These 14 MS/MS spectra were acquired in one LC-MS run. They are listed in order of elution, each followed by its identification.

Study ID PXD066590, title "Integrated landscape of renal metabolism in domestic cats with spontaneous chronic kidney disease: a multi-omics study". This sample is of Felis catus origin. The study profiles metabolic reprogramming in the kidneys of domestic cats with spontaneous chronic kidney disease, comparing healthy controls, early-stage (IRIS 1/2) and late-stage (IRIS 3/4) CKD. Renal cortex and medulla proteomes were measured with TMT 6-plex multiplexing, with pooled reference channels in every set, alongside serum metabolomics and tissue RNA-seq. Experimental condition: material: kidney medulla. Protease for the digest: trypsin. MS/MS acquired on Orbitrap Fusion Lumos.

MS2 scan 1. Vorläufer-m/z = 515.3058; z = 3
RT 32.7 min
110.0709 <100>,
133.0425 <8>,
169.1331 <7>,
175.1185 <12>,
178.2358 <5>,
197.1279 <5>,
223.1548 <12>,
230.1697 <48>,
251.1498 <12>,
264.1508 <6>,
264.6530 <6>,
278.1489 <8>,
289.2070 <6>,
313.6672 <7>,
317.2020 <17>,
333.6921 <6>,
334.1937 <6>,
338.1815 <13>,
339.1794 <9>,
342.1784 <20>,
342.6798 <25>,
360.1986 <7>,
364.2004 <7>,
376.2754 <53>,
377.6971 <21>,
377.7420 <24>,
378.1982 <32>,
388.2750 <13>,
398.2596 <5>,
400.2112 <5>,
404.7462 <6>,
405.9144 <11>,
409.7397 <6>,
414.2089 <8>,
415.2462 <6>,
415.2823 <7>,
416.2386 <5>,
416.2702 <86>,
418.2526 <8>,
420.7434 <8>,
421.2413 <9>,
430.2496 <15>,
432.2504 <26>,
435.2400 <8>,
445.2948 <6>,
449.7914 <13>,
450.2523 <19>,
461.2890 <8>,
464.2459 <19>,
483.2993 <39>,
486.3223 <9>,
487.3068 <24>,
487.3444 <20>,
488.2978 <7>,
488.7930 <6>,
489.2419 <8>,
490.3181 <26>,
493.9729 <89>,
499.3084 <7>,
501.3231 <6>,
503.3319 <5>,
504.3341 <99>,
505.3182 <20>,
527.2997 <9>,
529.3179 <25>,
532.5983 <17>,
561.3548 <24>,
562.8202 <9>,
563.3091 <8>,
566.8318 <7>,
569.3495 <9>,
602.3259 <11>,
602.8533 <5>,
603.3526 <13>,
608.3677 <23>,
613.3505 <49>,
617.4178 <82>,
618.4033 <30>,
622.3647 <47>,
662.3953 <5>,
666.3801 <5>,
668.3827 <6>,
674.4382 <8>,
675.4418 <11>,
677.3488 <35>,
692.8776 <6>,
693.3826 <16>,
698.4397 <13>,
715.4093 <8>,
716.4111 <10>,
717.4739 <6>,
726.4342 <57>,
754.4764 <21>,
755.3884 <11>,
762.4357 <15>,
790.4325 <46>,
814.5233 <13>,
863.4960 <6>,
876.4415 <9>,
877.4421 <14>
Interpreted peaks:
110.0709,H immonium
230.1697,whole tag
289.2070,a1
317.2020,b1
376.2754,y1
377.7420,y4 2+
486.3223,y2-H2O
487.3068,y2-NH3
493.9729,parent-CH4SO 3+
499.3084,b3-CH4SO
504.3341,y2
563.3091,b3
613.3505,b4-CH4SO
617.4178,y3
677.3488,b4
726.4342,b5-CH4SO
754.4764,y4
762.4357,a5
790.4325,b5
863.4960,b6-CH4SO
Best hit: [TMT6plex]-SM[Oxidation]VNLHIQK[TMT6plex]
Confidence: high, 90%
Lower-ranked matches: [TMT6plex]-SVM[Oxidation]NLHIQK[TMT6plex] (very low, 5%)

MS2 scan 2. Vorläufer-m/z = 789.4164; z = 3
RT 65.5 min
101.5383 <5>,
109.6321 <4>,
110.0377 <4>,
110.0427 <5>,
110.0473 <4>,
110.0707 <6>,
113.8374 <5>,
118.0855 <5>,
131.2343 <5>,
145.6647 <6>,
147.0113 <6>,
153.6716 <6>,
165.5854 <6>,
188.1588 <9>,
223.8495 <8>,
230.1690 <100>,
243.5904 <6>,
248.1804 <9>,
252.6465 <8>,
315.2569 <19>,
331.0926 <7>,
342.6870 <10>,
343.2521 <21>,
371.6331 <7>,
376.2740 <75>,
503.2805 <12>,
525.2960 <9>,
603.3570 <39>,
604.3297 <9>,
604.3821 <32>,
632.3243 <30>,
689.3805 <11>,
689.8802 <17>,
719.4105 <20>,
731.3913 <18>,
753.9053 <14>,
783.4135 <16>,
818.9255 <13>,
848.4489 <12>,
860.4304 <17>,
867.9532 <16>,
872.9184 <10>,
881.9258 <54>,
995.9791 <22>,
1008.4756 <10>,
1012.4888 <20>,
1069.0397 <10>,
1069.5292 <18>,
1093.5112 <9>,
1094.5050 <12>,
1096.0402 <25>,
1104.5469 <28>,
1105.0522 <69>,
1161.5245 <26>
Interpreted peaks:
230.1690,whole tag
315.2569,a1
343.2521,b1
376.2740,y1
503.2805,b2
603.3570,y6 2+
604.3297,a3
604.3821,y3
632.3243,b3
689.3805,y8 2+
689.8802,y8 2+ isotope
719.4105,y4
731.3913,b4
753.9053,y9 2+
783.4135,parent-H2O 3+
848.4489,y5
860.4304,b5
867.9532,y11 2+
872.9184,b11-H2O 2+
881.9258,b11 2+
995.9791,b13 2+
1012.4888,y13 2+
1161.5245,b8
Best hit: [TMT6plex]-LC[Carbamidomethyl]EVEEGDK[TMT6plex]EDIDK[TMT6plex]
Confidence: very high, 99%

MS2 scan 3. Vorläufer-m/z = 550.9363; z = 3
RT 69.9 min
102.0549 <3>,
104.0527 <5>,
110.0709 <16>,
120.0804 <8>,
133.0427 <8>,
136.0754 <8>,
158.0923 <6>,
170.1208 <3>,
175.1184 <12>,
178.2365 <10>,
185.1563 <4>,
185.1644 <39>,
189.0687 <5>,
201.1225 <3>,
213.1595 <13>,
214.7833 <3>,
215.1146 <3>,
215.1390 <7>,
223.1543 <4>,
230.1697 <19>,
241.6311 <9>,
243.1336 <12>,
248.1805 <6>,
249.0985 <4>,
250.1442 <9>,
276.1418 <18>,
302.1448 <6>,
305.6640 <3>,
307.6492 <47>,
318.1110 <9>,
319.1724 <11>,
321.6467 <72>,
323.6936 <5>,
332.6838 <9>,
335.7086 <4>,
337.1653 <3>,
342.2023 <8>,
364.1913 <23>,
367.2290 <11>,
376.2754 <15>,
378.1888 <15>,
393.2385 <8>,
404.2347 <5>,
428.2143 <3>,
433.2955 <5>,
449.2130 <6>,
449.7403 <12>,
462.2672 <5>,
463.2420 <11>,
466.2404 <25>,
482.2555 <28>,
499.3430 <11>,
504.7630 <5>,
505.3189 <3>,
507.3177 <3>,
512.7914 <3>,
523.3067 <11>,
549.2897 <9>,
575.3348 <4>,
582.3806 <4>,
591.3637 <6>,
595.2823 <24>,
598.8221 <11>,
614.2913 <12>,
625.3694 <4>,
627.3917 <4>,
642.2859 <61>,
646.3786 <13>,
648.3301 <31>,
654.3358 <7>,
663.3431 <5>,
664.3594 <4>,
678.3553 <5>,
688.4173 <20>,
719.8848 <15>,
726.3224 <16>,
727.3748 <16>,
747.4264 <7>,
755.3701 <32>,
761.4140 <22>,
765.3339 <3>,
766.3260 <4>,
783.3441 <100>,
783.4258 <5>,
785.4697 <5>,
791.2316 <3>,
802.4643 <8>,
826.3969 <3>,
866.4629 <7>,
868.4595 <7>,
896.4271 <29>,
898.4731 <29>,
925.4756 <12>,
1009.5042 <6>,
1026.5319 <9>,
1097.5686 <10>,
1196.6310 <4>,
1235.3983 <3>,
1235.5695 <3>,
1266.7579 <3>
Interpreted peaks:
102.0549,E immonium
104.0527,M immonium
110.0709,H immonium
120.0804,F immonium
133.0427,C(cam) immonium
158.0923,y1-NH3
175.1184,y1
189.0687,int GM
215.1146,y2-NH3
230.1697,whole tag
241.6311,b2 2+
302.1448,y3-NH3
318.1110,int GME
319.1724,y3
321.6467,b3 2+
367.2290,b1
378.1888,b4 2+
449.2130,y4-NH3
463.2420,b6 2+
466.2404,y4
482.2555,b2
595.2823,y5
614.2913,a3
642.2859,b3
726.3224,y6
727.3748,a4
755.3701,b4
765.3339,y7-H2O
783.3441,y7
868.4595,b5
896.4271,y8
925.4756,b6
1009.5042,y9
Best hit: [TMT6plex]-HDC[Carbamidomethyl]LLGMEFSGR
Confidence: very high, 99%

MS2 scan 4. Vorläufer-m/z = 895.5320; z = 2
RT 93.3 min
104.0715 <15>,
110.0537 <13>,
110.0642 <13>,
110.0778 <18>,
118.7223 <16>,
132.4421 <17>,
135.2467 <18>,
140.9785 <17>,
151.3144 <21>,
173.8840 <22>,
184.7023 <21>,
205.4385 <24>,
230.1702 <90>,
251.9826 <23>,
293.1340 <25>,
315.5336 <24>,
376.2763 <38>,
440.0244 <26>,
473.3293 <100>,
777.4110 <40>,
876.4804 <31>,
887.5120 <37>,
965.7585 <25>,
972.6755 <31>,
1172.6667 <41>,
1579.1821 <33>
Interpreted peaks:
230.1702,whole tag
376.2763,y1
473.3293,y2
777.4110,b5
876.4804,b6
1172.6667,b9-NH3
Best hit: [TMT6plex]-FQNSAVLTVQPK[TMT6plex]
Confidence: high, 90%

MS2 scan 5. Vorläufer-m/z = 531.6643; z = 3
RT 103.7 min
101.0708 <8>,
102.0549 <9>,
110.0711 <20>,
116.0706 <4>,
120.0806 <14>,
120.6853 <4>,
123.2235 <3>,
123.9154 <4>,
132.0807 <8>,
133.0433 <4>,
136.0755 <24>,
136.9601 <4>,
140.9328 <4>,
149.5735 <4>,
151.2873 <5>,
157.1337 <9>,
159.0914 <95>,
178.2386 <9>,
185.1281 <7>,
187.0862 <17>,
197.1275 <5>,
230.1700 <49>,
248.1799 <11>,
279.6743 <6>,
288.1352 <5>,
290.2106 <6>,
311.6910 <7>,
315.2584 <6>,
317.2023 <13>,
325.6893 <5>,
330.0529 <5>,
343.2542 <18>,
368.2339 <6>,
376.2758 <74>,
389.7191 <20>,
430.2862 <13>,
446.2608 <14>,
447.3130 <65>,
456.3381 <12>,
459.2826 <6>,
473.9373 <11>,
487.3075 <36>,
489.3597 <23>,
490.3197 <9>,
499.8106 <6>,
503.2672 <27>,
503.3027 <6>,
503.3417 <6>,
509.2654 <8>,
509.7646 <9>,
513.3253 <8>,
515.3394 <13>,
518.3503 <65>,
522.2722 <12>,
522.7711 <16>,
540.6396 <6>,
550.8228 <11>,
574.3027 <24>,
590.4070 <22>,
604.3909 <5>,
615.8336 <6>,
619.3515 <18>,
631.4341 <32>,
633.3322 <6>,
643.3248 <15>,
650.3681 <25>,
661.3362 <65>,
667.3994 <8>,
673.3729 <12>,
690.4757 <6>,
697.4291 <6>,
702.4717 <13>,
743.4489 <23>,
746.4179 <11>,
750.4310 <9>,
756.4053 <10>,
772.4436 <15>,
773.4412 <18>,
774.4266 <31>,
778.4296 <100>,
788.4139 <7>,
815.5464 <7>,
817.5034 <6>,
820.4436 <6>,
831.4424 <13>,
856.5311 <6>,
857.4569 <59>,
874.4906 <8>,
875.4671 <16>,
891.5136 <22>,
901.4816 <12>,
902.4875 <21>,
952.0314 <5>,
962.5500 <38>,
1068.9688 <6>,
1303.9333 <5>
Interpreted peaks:
101.0708,Q immonium
136.0755,Y immonium
230.1700,whole tag
376.2758,y1
430.2862,y2-NH3
447.3130,y2
487.3075,b3
518.3503,y3
631.4341,y4
650.3681,b4
702.4717,y5
750.4310,a5
778.4296,b5
874.4906,b6-NH3
891.5136,b6
962.5500,b7
Best hit: [TMT6plex]-VGTYQLAIAAK[TMT6plex]
Confidence: very high, 99%

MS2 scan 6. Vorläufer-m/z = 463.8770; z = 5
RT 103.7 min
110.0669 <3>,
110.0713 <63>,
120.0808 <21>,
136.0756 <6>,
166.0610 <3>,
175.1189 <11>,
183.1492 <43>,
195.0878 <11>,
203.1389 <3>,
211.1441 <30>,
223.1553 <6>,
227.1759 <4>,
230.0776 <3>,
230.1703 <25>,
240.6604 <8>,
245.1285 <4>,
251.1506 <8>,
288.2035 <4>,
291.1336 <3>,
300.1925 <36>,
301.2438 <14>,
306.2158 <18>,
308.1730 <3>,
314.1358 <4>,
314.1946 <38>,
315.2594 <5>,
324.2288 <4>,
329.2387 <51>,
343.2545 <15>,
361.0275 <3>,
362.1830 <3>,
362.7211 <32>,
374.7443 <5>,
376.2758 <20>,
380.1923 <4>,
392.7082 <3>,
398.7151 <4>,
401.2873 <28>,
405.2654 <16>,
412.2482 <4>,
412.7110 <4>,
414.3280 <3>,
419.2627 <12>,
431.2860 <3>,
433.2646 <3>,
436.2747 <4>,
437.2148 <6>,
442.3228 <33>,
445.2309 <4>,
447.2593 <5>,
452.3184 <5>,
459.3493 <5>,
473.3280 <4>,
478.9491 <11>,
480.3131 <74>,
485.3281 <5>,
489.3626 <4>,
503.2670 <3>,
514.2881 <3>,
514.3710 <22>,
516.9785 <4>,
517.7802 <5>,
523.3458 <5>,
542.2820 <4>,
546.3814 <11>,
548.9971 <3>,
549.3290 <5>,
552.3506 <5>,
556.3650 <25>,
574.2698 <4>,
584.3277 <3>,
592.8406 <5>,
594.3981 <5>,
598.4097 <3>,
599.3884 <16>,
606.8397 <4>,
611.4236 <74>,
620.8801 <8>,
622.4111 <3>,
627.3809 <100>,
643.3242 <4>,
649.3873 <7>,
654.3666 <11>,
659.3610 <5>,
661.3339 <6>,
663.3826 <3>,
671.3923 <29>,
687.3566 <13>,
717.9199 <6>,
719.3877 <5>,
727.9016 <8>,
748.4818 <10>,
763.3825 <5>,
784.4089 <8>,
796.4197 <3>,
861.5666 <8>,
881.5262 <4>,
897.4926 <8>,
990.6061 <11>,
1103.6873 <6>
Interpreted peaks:
110.0713,H immonium
175.1189,y1
183.1492,int PI-CO
195.0878,int HG
211.1441,int PI
223.1553,int IH-CO
227.1759,int LL
230.0776,int ND
230.1703,whole tag
251.1506,int IH
288.2035,y2
301.2438,a1
306.2158,y5 2+
308.1730,int IHG
324.2288,int PLL
329.2387,b1
362.1830,int HIE-H2O
374.7443,y6 2+
380.1923,int HIE
401.2873,y3
414.3280,a2
431.2860,y7 2+
433.2646,y11 3+
437.2148,int GHIE
442.3228,b2
445.2309,int IHGH
478.9491,y12 3+
514.3710,y4
542.2820,int PIHGH
548.9971,y14 3+
549.3290,y14 3+ isotope
552.3506,y9 2+
556.3650,b3
594.3981,y5-NH3
606.8397,b9 2+
611.4236,y5
620.8801,y10 2+
649.3873,y11 2+
654.3666,b4-NH3
663.3826,b10 2+
671.3923,b4
717.9199,y12 2+
719.3877,b11-NH3 2+
727.9016,b11 2+
748.4818,y6
861.5666,y7
881.5262,b6
990.6061,y8
1103.6873,y9
Best hit: [TMT6plex]-VINDPIHGHIELHPLLIR
Confidence: very high, 99%

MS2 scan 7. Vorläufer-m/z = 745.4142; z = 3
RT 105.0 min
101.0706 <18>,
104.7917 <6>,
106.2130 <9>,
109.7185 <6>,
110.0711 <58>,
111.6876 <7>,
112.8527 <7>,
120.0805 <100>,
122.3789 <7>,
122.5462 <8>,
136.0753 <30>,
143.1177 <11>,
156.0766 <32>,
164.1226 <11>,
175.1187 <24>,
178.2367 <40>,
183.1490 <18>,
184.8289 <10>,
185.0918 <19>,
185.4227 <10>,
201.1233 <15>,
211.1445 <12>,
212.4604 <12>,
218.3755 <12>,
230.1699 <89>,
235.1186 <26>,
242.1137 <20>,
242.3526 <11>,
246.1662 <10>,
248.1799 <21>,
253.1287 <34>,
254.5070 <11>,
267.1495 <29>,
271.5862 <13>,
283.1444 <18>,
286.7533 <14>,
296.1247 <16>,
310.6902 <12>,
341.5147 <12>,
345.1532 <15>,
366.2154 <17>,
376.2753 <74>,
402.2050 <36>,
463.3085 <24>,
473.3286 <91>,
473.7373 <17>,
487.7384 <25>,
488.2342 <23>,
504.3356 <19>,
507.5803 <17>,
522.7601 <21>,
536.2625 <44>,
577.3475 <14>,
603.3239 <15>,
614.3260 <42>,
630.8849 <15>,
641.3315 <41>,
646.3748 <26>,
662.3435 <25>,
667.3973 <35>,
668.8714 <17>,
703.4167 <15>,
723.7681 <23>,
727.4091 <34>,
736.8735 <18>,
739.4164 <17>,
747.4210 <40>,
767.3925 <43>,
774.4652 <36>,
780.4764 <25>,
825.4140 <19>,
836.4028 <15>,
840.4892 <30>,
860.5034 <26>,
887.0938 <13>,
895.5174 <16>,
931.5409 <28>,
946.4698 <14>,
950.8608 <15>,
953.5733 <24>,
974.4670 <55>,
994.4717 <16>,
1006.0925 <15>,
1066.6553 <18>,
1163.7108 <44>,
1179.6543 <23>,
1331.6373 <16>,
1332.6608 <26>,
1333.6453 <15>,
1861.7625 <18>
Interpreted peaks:
175.1187,y1
230.1699,whole tag
402.2050,b5 2+
487.7384,b7 2+
536.2625,b8 2+
614.3260,y5
630.8849,y11 2+
641.3315,b10 2+
727.4091,y6
739.4164,parent-H2O 3+
840.4892,y7
946.4698,a7
953.5733,y8
974.4670,b7
1066.6553,y9
1163.7108,y10
Best hit: [TMT6plex]-RC[Carbamidomethyl]AADGNPPLLLLPENVR
Confidence: very high, 99%

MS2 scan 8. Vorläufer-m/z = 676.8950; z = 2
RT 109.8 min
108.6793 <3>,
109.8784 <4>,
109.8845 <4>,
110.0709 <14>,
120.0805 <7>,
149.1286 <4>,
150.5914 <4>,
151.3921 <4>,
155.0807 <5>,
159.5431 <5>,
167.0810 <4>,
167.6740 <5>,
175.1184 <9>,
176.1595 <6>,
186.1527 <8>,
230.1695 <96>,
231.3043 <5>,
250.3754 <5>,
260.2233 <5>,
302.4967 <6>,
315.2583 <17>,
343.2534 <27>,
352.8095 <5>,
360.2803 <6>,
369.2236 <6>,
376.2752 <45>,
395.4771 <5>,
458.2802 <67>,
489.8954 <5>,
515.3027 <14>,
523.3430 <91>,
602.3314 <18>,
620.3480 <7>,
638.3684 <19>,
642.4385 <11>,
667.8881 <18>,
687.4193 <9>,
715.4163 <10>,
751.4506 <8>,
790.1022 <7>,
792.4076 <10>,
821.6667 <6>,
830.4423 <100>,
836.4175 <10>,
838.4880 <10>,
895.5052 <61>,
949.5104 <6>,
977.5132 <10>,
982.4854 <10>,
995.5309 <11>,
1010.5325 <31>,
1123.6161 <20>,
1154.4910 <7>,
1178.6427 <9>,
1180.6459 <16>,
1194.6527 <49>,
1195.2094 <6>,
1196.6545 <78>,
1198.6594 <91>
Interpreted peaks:
120.0805,F immonium
230.1695,whole tag
315.2583,a1
343.2534,b1
376.2752,y1
458.2802,b2
515.3027,b3
523.3430,y2
602.3314,b4
638.3684,y3
667.8881,parent-H2O 2+
687.4193,a5
715.4163,b5
751.4506,y4
830.4423,b6
838.4880,y5
895.5052,y6
949.5104,a7
977.5132,b7
1010.5325,y7
Best hit: [TMT6plex]-LDGSLDFK[TMT6plex]
Confidence: very high, 99%

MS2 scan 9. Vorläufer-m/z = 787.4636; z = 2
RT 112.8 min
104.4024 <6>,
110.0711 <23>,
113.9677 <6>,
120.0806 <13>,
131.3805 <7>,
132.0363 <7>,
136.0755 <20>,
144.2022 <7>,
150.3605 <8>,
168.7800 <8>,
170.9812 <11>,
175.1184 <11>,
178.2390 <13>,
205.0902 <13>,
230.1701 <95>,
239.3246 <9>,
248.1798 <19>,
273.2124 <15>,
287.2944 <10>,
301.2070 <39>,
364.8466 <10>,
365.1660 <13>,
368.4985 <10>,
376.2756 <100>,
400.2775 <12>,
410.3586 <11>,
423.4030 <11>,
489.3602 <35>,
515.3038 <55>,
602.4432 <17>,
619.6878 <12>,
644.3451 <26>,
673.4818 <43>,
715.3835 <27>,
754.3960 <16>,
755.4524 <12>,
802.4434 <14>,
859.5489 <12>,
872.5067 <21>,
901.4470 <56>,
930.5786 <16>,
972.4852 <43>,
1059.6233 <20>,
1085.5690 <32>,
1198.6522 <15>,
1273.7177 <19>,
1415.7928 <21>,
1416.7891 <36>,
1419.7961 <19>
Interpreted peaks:
230.1701,whole tag
273.2124,a1
301.2070,b1
376.2756,y1
400.2775,b2
489.3602,y2
515.3038,b3
602.4432,y3
644.3451,b4
673.4818,y4
715.3835,b5
859.5489,y6
901.4470,b7
930.5786,y7
972.4852,b8
1059.6233,y8
1085.5690,b9
1198.6522,b10
1273.7177,y10
Best hit: [TMT6plex]-AVDEAADALLK[TMT6plex]
Confidence: very high, 99%

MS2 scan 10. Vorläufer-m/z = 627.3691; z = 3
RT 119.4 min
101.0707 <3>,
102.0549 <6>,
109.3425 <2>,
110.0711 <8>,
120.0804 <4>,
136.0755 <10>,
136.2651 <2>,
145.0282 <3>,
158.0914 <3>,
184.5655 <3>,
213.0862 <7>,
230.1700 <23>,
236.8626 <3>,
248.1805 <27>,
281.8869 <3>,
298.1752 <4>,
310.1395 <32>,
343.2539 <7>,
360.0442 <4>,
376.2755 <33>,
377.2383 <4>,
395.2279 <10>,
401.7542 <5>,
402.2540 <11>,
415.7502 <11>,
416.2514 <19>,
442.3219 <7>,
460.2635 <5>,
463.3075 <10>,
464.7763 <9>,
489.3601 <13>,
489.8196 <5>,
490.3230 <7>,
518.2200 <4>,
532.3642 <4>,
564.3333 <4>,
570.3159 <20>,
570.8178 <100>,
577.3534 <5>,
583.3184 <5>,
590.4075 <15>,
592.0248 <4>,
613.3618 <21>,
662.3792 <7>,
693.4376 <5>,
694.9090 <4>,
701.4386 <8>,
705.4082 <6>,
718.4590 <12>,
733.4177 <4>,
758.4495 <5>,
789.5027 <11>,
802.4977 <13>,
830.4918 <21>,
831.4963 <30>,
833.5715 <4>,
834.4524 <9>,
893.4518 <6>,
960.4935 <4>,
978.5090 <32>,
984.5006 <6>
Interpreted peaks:
101.0707,Q immonium
102.0549,E immonium
120.0804,F immonium
230.1700,whole tag
376.2755,y1
377.2383,b1
489.3601,y2
490.3230,b2
577.3534,b3
590.4075,y3
701.4386,y4-NH3
705.4082,b4
718.4590,y4
789.5027,y5
834.4524,b5
960.4935,b7-H2O
978.5090,b7
Best hit: [TMT6plex]-FLSQESGIAQTLK[TMT6plex]
Confidence: very high, 99%

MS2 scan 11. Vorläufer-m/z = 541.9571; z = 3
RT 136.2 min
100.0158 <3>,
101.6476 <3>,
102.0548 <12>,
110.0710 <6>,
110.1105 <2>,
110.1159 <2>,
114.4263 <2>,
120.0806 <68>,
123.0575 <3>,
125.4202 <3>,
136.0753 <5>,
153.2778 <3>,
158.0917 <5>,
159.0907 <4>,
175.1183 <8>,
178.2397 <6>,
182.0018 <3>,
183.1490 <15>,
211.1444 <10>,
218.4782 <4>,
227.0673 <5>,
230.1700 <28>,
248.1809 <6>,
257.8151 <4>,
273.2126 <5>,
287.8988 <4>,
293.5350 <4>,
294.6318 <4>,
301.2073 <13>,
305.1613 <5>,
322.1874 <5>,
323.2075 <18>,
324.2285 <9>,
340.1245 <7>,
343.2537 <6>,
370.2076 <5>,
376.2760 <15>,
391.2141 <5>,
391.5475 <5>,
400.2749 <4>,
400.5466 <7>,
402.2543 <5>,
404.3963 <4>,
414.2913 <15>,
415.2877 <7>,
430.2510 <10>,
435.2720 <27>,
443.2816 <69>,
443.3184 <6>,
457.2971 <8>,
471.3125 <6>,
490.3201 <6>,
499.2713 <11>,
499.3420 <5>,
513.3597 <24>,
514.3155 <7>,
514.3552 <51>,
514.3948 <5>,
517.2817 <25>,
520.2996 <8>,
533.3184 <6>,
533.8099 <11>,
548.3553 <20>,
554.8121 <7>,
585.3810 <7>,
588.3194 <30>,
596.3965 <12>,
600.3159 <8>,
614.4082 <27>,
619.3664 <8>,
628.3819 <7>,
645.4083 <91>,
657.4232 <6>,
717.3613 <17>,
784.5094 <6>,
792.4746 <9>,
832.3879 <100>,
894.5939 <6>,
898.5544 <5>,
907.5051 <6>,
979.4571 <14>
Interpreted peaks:
102.0548,E immonium
120.0806,F immonium
158.0917,y1-NH3
175.1183,y1
183.1490,int PI-CO
211.1444,int PI
230.1700,whole tag
273.2126,a1
301.2073,b1
305.1613,y2-NH3
322.1874,y2
323.2075,y5 2+
324.2285,int PIL
402.2543,a2
430.2510,b2
435.2720,y3
499.2713,b3-H2O
517.2817,b3
548.3553,y4
588.3194,b4
628.3819,y5-NH3
645.4083,y5
717.3613,b5
792.4746,y6
832.3879,b6
907.5051,y7
979.4571,b7
Best hit: [TMT6plex]-AESAEDFPILFR
Confidence: very high, 99%

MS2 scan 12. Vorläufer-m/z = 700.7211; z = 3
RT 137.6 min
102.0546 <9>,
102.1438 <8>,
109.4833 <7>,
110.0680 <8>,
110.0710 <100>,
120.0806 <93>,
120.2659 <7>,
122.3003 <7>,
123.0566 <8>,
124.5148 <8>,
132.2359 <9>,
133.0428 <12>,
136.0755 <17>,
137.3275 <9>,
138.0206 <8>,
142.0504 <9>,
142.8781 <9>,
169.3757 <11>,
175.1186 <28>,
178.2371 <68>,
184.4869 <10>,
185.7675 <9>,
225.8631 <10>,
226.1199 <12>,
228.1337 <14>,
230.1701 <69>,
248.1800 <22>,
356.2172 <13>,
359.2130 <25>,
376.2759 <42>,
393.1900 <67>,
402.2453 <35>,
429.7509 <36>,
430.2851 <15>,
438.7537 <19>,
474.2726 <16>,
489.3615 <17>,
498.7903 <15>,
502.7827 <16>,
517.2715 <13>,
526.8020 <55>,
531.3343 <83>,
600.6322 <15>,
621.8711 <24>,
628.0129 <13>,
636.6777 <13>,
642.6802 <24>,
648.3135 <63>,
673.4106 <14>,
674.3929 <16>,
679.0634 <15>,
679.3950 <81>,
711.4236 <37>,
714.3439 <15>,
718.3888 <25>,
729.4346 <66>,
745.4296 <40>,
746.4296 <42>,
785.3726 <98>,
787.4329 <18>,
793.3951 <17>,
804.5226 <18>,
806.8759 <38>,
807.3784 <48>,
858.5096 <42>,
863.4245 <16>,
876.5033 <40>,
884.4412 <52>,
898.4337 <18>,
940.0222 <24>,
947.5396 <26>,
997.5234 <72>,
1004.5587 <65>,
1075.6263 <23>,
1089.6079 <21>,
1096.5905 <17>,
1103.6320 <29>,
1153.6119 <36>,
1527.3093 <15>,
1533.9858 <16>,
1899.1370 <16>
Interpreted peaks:
110.0710,H immonium
120.0806,F immonium
175.1186,y1
228.1337,int NL
230.1701,whole tag
393.1900,y6 2+
402.2453,y3
430.2851,b2
517.2715,y4
531.3343,b3
648.3135,y5
711.4236,b5-H2O
729.4346,b5
785.3726,y6
876.5033,b6
884.4412,y7
947.5396,b7
997.5234,y8
1004.5587,b8
1096.5905,y9
1103.6320,b9
1153.6119,y10
Best hit: [TMT6plex]-SLTPTFAGVLVHMDNLR
Confidence: very high, 99%

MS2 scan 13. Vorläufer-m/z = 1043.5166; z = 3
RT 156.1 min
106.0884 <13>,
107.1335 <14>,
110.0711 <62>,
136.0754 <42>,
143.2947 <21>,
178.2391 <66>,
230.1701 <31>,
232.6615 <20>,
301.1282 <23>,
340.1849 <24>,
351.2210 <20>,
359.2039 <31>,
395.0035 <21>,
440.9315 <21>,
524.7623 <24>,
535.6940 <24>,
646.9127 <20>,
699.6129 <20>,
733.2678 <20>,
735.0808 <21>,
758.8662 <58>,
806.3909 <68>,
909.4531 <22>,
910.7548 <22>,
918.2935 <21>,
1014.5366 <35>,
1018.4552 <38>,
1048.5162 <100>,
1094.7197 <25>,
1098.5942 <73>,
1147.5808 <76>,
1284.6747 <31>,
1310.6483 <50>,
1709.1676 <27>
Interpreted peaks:
110.0711,H immonium
136.0754,Y immonium
230.1701,whole tag
301.1282,int YH
340.1849,int PLE
359.2039,y3
758.8662,b11-H2O 2+
806.3909,b5
1048.5162,b7
1098.5942,y9
1147.5808,b8
1284.6747,y10
1310.6483,b9
Best hit: [TMT6plex]-FGEENIEVYHSYFWPLEWTIPSR
Confidence: high, 90%

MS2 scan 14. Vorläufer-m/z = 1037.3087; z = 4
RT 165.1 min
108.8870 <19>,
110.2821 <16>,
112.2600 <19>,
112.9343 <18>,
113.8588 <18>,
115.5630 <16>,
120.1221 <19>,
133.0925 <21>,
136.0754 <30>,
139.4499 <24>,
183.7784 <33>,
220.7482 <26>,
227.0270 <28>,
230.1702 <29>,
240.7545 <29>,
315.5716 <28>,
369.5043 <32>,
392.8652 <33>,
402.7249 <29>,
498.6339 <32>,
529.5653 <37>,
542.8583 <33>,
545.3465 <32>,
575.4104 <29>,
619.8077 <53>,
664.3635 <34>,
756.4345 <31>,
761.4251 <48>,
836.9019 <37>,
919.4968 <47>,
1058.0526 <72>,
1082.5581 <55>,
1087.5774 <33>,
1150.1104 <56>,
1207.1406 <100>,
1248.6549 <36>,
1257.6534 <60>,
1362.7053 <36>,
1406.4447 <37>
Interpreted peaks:
136.0754,Y immonium
230.1702,whole tag
545.3465,b3
756.4345,y8
761.4251,b5
919.4968,y9
1058.0526,b15 2+
1082.5581,y10
1150.1104,b17 2+
1207.1406,b18 2+
1248.6549,b19-H2O 2+
1257.6534,b19 2+
Best hit: [TMT6plex]-TTLSESENFDAAVYK[TMT6plex]LANTPLIAGVYYIVGGASPR
Confidence: high, 90%